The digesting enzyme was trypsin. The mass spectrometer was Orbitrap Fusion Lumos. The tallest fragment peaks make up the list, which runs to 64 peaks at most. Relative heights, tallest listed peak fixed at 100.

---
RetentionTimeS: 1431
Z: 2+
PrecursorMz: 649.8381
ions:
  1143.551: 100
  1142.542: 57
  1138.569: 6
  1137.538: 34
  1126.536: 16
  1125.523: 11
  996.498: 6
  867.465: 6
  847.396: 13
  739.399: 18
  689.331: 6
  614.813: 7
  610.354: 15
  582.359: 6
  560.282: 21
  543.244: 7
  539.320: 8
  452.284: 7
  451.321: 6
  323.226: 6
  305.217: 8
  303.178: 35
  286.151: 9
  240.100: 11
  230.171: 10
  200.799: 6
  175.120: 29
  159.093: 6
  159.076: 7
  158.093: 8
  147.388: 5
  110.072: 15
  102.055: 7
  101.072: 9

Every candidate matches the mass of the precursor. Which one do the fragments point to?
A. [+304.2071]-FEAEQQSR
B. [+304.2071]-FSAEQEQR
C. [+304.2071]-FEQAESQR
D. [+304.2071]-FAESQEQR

Answer: B, [+304.2071]-FSAEQEQR. For the b and y ions, the match counts are 3 for A, 11 for B, 5 for C and 8 for D.

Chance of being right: 0.99
Annotation: 175.120 = y1+, 303.178 = y2+, 560.282 = y4+, 689.331 = y5+, 847.396 = y7+, 452.284 = b1+, 539.320 = b2+, 610.354 = b3+, 739.399 = b4+, 867.465 = b5+, 996.498 = b6+, 158.093 = y1-NH3+, 286.151 = y2-NH3+, 582.359 = a3+, 101.072 = immonium Q, 102.055 = immonium E, 305.217 = tag ion